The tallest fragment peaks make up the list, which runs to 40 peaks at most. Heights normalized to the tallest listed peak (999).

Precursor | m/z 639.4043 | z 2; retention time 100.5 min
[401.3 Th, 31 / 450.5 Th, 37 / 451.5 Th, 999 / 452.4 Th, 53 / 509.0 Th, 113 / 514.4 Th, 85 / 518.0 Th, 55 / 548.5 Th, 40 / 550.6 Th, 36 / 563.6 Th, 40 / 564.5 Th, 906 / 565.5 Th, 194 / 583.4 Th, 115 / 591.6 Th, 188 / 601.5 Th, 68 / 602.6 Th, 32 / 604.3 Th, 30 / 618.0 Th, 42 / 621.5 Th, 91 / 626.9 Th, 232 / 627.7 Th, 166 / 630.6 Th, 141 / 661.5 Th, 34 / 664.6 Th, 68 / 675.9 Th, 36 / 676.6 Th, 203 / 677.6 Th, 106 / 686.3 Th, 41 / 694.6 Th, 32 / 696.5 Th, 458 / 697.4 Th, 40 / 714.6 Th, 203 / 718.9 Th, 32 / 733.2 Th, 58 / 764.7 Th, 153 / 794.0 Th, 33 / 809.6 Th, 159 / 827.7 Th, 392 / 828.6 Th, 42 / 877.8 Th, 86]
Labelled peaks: 451.5 is y1 +K[+304.2071]; 564.5 is y2 +L; 677.6 is y3 +L; 764.7 is y4 +S; 877.8 is y5 +L; 401.3 is b4; 514.4 is b5 +L; 601.5 is b6 +S; 714.6 is b7 +L; 827.7 is b8 +L; 583.4 is b6-H2O; 696.5 is b7-H2O; 809.6 is b8-H2O; 630.6 is prec-H2O++; 452.4 is y1 M+1; 565.5 is y2 M+1; 602.6 is b6 M+1; 697.4 is b7-H2O M+1; 828.6 is b8 M+1
First choice: DSVVLSLLK[+304.2071] [secure, 98%]
Modified residues: a TMTpro tag on K9
Molecular formula: C52[13C]7H105N11[15N]2O17
Theoretical neutral mass: 1276.7927 Da
Error: +1.1 ppm
Explained intensity: 73%
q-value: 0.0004
Source protein: Centromere/kinetochore protein zw10 homolog (ZW10, O43264)
Species: Homo sapiens
Precursor neutral mass: 1276.794 Da

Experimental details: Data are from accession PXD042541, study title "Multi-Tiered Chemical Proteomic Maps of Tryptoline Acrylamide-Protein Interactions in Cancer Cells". Sample source (organism): Homo sapiens. Recorded for this sample: strain: Ramos; material: cells. Proteolytic enzyme: trypsin. MS/MS fragmentation: CID. Fragment masses are of low resolution, good to about 0.5 m/z.